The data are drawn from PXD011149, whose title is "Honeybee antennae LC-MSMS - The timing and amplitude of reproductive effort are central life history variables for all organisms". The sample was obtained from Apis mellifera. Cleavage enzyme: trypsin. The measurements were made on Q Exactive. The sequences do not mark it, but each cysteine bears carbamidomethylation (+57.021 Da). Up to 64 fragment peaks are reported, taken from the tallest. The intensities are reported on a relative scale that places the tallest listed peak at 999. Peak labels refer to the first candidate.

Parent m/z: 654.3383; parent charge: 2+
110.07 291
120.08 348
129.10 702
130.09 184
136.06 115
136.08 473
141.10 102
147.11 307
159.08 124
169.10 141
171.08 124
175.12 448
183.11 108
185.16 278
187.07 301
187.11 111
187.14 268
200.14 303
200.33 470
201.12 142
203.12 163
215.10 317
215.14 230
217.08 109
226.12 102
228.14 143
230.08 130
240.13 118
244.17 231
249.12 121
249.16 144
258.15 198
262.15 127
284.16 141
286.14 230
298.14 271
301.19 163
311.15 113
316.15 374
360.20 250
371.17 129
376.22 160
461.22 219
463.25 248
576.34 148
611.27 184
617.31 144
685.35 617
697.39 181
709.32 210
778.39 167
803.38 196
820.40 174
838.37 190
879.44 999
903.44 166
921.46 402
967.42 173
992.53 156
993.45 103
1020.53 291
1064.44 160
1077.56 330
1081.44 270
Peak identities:
y1 +K	147.11
y3 +TQ	376.22
y4 +S	463.25
y5 +I	576.34
y7 +SD	778.39
y8 +T	879.44
y9 +I	992.53
b2 +VD	215.10
b3 +T	316.15
b6 +ITS	617.31
y1-18	129.10
y1-17	130.09
y2-17	258.15
b3-18	298.14
a2	187.11
Peptide: VDTITSDISTQK (99%)
Modified residues: none | Calculated mass: 1306.6616 Da | Precursor mass error: +0.3 ppm | Neutral mass: 1306.662 Da